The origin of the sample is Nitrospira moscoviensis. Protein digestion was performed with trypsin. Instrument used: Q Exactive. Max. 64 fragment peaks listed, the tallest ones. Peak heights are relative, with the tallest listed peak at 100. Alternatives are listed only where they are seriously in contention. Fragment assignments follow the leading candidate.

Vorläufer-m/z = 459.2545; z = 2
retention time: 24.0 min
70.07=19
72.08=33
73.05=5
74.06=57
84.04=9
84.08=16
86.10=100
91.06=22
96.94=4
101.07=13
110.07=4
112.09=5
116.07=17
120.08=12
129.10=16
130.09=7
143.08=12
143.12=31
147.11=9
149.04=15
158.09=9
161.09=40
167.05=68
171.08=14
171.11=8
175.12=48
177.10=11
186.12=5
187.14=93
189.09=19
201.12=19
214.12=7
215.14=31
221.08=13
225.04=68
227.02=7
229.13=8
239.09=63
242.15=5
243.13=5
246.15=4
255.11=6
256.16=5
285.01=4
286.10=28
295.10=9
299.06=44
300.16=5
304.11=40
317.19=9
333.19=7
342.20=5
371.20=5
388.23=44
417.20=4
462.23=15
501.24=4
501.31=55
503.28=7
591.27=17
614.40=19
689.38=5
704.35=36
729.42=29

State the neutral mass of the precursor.
Taking the proton mass 1.00728 off the m/z and then multiplying by 2 gives 916.494 Da.

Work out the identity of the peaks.
y1: 175.12
y2: 246.15
y3: 317.19
y4: 388.23
y5: 501.31
y6: 614.40
y7: 729.42
b2: 189.09
b3: 304.11
b4: 417.20
y1-NH3: 158.09
y2-NH3: 229.13
y3-NH3: 300.16
y4-NH3: 371.20
b2-H2O: 171.08
b3-H2O: 286.10
a1: 74.06
a2: 161.09
internal AAA: 214.12
internal IAA: 256.16
internal DII: 342.20
imm(L/I): 86.10
imm(R-NH3): 112.09

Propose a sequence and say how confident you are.
TSDIIAAAR, 99%

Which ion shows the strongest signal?
m/z 86.10, ion imm(L/I), the immonium ion of leucine or isoleucine.

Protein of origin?
2-oxoisovalerate dehydrogenase, beta subunit (bkdAB, A0A0K2G6B2), residues 318 to 326.